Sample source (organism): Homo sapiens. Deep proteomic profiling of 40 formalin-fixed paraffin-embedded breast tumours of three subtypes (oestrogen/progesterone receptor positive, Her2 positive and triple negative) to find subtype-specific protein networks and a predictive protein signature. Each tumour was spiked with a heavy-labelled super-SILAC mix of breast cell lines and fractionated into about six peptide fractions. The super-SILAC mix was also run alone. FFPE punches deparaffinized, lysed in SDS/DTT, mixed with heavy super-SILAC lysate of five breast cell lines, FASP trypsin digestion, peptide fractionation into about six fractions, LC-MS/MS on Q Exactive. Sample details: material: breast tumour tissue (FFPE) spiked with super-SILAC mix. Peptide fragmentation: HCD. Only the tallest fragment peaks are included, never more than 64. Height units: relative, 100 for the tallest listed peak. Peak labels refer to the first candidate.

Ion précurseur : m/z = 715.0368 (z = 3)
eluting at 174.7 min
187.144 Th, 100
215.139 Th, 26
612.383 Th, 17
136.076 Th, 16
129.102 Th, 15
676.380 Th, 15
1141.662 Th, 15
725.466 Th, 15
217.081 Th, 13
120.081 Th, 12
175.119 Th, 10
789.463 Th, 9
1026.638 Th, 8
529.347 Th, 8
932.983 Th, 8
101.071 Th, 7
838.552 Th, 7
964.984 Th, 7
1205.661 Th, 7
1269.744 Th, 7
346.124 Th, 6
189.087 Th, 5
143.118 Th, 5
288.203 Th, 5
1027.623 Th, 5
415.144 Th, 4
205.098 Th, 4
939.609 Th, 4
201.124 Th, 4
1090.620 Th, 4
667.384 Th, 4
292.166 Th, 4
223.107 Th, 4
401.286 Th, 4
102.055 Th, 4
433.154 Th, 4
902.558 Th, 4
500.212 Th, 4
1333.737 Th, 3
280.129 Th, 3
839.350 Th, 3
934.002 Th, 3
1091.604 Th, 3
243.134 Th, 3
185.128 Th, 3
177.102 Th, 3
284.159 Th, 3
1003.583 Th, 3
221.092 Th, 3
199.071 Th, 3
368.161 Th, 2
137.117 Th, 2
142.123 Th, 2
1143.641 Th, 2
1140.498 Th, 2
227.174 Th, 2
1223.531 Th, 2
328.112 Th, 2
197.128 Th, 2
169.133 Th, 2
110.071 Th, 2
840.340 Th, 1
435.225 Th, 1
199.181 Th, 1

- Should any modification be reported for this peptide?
  Yes. To be listed: oxidation on M14.

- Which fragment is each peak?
  y1+ 175.119
y2+ 288.203
y3+ 401.286
y4+ 529.347
y5+ 676.380
y6+ 789.463
y7+ 902.558
y8+ 1003.583
y9+ 1090.620
y10+ 1205.661
y11+ 1333.737
y11++ 667.384
y16++ 964.984
b2+ 215.139
b10+ 1140.498
y5-CH4SO+ 612.383
y6-CH4SO+ 725.466
y7-CH4SO+ 838.552
y10-CH4SO+ 1141.662
y11-CH4SO+ 1269.744
y16-CH4SO++ 932.983
b2-H2O+ 197.128
b3-H2O+ 284.159
b11-H2O+ 1223.531
a2+ 187.144
int ST 189.087
int SE-H2O 199.071
int LI-CO 199.181
int LS 201.124
int SE 217.081
int LI 227.174
int YK 292.166
int SEE-H2O 328.112
int SEE 346.124
int SEES 433.154
imm. Q 101.071
imm. E 102.055
imm. Y 136.076

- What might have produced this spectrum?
  TLSEESYKDSTLIM(+15.99)QLLR - secure, 99%

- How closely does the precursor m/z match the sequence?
  theoretical_mz=715.0366; error=+0.3 ppm.

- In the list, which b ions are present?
  b2 and b10.

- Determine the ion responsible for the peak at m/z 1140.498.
  The ion b10+ accounts for m/z 1140.498: the first 10 residues (TLSEESYKDS), charge 1+.

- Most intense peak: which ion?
  The peak at m/z 187.144 belongs to a2+, i.e. the first 2 residues (TL), charge 1+, minus CO.